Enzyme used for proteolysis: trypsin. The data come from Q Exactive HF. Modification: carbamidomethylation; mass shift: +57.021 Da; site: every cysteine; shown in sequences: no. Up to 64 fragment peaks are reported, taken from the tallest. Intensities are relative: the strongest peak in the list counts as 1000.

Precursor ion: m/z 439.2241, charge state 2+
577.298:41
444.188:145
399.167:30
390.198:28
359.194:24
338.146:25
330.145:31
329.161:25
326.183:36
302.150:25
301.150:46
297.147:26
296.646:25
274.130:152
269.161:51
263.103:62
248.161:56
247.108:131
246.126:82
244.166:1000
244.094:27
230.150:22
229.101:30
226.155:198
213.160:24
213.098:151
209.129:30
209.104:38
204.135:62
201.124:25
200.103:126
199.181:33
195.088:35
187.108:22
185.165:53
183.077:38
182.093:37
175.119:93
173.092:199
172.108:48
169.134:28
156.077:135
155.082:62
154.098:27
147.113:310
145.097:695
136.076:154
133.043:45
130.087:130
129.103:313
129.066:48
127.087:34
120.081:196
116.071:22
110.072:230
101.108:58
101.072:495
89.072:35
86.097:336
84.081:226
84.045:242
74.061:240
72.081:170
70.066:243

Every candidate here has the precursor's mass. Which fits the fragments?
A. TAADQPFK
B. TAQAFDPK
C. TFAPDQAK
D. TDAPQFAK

B, that is, TAQAFDPK.

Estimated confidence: 95%
Annotated peaks:
70.066  Imm-P
74.061  a1
84.045  Imm-Q-NH3
84.081  Imm-K-NH3
101.072  Imm-Q
101.108  Imm-K
120.081  Imm-F
129.103  y1-H2O
130.087  y1-NH3
145.097  a2
147.113  y1
155.082  b2-H2O
172.108  internal-AQ-CO
173.092  b2
200.103  internal-AQ
226.155  y2-H2O
244.166  y2
263.103  internal-FD
301.150  b3
359.194  y3
577.298  y5